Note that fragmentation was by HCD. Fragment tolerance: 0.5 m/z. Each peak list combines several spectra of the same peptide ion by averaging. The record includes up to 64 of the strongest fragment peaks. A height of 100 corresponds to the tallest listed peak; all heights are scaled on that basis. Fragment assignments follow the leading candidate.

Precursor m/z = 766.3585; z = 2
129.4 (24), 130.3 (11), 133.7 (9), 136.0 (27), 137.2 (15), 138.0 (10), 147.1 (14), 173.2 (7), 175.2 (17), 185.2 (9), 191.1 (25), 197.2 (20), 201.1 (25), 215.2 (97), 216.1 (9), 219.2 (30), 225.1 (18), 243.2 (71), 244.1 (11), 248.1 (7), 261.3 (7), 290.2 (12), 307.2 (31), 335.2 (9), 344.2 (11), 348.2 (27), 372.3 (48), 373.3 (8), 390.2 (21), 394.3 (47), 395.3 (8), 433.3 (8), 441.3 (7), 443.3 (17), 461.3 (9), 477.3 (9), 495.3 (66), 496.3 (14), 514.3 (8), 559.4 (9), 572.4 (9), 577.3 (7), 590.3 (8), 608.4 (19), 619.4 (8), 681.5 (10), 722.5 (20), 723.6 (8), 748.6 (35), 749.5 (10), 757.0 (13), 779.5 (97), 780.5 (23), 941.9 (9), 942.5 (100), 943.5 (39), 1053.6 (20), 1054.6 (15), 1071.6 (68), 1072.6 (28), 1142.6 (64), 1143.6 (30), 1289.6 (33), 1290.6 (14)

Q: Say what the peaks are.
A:
Imm-Y 136.0
y1 147.1
a2 215.2
b2-H2O 225.1
b2 243.2
y2-NH3 290.2
y2 307.2
b3-H2O 372.3
b3-H2O M+1 373.3
b3 390.2
y3 394.3
y3 M+1 395.3
a4 433.3
b4-H2O 443.3
b4 461.3
y4-H2O 477.3
y4 495.3
y4 M+1 496.3
b5-H2O 572.4
b5 590.3
y5 608.4
y6 722.5
y6 M+1 723.6
y7 779.5
y7 M+1 780.5
y8 942.5
y8 M+1 943.5
y9-H2O 1053.6
y9 1071.6
y9 M+1 1072.6
y10 1142.6
y10 M+1 1143.6
y11 1289.6
y11 M+1 1290.6

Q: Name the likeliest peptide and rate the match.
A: EIFAEYGNITSC[Carbamidomethyl]K
Confidence: secure, 99%
Lower-ranked matches: none

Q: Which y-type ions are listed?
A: y1, y2, y3, y4, y5, y6, y7, y8, y9, y10 and y11.

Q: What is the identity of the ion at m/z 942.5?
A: m/z 942.5 is assigned as y8, that is, the last 8 residues (YGNITSCK), charge 1+.

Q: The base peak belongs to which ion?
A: The annotation at m/z 942.5 is y8, which stands for the last 8 residues (YGNITSCK), charge 1+.